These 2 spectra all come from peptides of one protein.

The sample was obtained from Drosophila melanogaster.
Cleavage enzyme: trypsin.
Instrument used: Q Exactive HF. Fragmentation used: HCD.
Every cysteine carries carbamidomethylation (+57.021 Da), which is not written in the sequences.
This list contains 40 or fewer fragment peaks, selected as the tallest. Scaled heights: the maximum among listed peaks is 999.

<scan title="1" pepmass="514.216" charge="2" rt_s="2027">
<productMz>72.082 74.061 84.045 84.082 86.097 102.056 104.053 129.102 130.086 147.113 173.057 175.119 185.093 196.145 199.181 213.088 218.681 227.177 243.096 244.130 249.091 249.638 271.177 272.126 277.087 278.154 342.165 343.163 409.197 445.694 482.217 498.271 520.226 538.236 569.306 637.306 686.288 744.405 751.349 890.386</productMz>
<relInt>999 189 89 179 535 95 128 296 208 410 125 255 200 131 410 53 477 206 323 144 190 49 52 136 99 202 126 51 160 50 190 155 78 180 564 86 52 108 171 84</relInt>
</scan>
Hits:
1. M(ox)ENVEMMK | almost certain, 99%
Explained peaks:
y1 147.11
y2 278.15
y3 409.20
y4 538.24
y5 637.31
y6 751.35
b2 277.09
y1-H2O 129.10
y1-NH3 130.09
y4-H2O 520.23
b2-CH4SO 213.09
a2 249.09
precursor-CH4SO(2+) 482.22
internal ENV 343.16
V immonium 72.08
E-H2O immonium 84.05
K-NH3 immonium 84.08
E immonium 102.06
M immonium 104.05

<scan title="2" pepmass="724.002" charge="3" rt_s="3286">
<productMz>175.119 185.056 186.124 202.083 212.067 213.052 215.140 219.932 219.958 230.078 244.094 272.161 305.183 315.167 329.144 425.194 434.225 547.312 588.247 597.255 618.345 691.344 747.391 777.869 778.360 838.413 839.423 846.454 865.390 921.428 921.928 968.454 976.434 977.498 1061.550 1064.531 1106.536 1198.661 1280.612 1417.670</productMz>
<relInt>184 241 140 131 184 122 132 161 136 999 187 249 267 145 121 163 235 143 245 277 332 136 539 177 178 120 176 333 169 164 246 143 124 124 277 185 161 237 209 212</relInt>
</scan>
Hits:
1. DNVTWHHSESMVEAIESAK | almost certain, 99%
Explained peaks:
y3 305.18
y4 434.23
y5 547.31
y6 618.35
y7 747.39
y8 846.45
y9 977.50
y10 1064.53
y12 1280.61
y13 1417.67
y14(2+) 777.87
y16(2+) 921.43
b2 230.08
b3 329.14
b10(2+) 597.26
b2-H2O 212.07
b2-NH3 213.05
b10-H2O(2+) 588.25
a2 202.08
internal NVT 315.17
internal TWH 425.19
y16(2+)+i 921.93

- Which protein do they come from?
  Fat body protein 2 (Fbp2, P54398).

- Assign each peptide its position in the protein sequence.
  MENVEMMK (40-47), DNVTWHHSESMVEAIESAK (196-214).

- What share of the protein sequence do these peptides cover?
  Coverage = 27/256 residues = 11%.